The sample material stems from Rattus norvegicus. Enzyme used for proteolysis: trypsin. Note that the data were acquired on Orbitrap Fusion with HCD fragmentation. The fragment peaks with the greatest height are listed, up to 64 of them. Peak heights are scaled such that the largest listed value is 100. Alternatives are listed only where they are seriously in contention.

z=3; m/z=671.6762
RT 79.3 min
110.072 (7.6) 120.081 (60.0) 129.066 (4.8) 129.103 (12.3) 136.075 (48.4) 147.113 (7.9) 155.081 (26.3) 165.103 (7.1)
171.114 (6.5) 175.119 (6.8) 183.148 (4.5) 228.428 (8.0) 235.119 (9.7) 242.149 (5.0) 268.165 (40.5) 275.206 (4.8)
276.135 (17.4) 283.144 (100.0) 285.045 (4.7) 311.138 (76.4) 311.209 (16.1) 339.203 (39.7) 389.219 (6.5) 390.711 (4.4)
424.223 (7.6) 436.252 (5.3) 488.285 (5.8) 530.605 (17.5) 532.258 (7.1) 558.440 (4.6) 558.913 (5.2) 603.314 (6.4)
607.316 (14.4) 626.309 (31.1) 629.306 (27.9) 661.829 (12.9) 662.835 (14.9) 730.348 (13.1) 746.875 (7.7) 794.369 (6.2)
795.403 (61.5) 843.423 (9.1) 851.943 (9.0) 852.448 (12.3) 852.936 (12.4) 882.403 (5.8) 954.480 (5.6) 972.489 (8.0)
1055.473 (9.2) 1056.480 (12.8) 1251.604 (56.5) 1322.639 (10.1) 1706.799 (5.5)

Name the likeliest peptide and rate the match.
FYLPGLAPVNFC(cam)TEEKK
P(correct): 99%

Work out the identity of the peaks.
120.081	imm F
129.103	y1-H2O+
136.075	imm Y
147.113	y1+
155.081	internal PG
171.114	internal GL
242.149	internal GLA
268.165	internal LPG
275.206	y2+
283.144	a2+
311.138	b2+
339.203	internal PGLA
424.223	b3+
436.252	internal PGLAP
530.605	y14+++
626.309	y10++
661.829	y11++
746.875	y13++
794.369	y6+
795.403	y14++
843.423	y15-NH3++
851.943	y15++
852.448	y15++ 13C
1055.473	y8+
1251.604	y10+
1322.639	y11+